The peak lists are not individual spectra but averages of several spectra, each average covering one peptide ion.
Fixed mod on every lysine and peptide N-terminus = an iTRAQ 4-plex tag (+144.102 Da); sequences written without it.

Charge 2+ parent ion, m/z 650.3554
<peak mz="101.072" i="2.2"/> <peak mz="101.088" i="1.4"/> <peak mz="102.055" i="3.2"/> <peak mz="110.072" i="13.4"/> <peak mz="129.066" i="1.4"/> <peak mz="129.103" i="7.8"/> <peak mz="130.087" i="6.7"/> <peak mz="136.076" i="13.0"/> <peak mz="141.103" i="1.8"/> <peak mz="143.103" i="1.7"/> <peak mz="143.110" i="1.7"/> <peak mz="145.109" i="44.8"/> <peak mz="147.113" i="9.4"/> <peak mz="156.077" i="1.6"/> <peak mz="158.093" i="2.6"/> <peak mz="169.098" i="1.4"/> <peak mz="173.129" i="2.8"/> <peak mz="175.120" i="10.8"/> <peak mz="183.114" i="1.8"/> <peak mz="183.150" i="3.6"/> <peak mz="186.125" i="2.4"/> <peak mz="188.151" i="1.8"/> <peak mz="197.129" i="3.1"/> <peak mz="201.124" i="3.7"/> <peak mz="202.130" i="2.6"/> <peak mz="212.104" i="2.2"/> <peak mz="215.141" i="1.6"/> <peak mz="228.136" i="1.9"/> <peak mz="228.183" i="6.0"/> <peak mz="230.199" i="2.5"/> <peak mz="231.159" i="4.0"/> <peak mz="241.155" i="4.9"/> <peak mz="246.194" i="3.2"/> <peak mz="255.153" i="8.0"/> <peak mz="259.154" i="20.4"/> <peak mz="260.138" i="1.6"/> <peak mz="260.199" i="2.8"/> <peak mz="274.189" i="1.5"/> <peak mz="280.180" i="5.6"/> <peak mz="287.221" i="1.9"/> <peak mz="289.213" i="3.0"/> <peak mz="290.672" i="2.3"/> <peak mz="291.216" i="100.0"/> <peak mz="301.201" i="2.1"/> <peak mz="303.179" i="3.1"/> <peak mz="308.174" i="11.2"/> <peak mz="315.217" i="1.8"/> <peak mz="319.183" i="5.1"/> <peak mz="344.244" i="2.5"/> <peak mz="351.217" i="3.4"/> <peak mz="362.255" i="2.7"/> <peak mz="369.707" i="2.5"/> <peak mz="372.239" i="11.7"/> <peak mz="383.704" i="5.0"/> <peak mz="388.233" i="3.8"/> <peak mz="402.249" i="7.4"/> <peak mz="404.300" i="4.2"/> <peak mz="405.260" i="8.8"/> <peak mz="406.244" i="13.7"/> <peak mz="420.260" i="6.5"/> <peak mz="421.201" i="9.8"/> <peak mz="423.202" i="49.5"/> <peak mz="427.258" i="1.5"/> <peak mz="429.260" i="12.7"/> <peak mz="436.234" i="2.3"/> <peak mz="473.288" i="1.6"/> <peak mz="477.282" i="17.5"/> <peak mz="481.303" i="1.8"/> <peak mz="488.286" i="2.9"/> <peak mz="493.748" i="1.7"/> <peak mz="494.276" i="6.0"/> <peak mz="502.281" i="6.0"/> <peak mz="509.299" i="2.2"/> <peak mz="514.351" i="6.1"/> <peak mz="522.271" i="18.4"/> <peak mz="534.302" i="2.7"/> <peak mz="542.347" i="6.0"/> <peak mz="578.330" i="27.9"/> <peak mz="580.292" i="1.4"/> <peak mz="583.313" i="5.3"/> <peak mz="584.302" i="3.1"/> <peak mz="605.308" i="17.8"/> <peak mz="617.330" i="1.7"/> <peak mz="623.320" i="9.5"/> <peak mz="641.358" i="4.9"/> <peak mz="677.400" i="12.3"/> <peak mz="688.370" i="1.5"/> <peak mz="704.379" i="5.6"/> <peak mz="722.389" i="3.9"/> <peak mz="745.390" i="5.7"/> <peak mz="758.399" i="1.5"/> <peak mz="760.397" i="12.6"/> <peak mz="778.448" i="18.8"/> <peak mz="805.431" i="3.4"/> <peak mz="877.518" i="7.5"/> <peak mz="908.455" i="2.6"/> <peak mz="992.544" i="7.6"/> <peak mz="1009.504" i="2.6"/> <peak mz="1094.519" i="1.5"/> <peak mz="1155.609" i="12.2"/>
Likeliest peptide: YDVTVTADK
Match probability: 99%
Monoisotopic mass: 1298.6962 Da | Explained intensity: 56% | Protein match: Aminopeptidase N (M1AAP, O96935) | Taxon: Plasmodium falciparum
Ions assigned:
mz,ion
291.216,y1
406.244,y2
477.282,y3
578.330,y4
677.400,y5
778.448,y6
877.518,y7
992.544,y8
308.174,b1
423.202,b2
522.271,b3
623.320,b4
722.389,b5
1009.504,b8
274.189,y1-NH3
388.233,y2-H2O
605.308,b4-H2O
704.379,b5-H2O
805.431,b6-H2O
280.180,a1
494.276,a3
641.358,parent-H2O^2
173.129,VT-CO internal
183.114,VT-H2O internal
201.124,VT internal
136.076,immonium Y
145.109,tag ion

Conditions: Sample organism: Plasmodium falciparum. Fragmentation was carried out by HCD.